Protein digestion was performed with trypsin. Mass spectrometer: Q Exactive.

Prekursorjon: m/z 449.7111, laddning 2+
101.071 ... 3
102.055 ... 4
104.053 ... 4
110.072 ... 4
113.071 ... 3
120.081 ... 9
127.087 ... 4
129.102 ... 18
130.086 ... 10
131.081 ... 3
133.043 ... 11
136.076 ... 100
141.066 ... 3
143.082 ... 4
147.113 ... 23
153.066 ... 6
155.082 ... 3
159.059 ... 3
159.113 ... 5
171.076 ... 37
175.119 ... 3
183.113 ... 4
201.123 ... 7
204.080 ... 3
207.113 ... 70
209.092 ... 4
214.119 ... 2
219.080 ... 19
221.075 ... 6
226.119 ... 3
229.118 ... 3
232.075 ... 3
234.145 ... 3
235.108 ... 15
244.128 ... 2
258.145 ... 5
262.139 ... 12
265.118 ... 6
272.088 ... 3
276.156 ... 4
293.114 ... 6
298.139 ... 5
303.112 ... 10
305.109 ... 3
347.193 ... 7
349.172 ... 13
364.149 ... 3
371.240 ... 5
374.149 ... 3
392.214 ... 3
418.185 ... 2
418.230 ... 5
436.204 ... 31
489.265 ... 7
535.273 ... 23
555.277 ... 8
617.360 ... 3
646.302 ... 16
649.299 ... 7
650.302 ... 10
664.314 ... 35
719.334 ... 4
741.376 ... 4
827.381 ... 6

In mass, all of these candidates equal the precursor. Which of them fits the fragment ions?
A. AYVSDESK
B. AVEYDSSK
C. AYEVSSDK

Option C, AYEVSSDK.

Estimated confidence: 99%
Annotation: {"147.113": "y1", "262.139": "y2", "349.172": "y3", "436.204": "y4", "535.273": "y5", "664.314": "y6", "827.381": "y7", "235.108": "b2", "364.149": "b3", "129.102": "y1-H2O", "130.086": "y1-NH3", "244.128": "y2-H2O", "646.302": "y6-H2O", "207.113": "a2", "201.123": "int(EV-CO)", "229.118": "int(EV)", "265.118": "int(YE-CO)", "293.114": "int(YE)", "102.055": "E immonium", "136.076": "Y immonium"}
Another precursor seems to contribute: DMC[+57.0215]AAAEK (2+, m/z 448.19): y2 276.156, y3 347.193, y4 418.230, y5 489.265, y6 649.299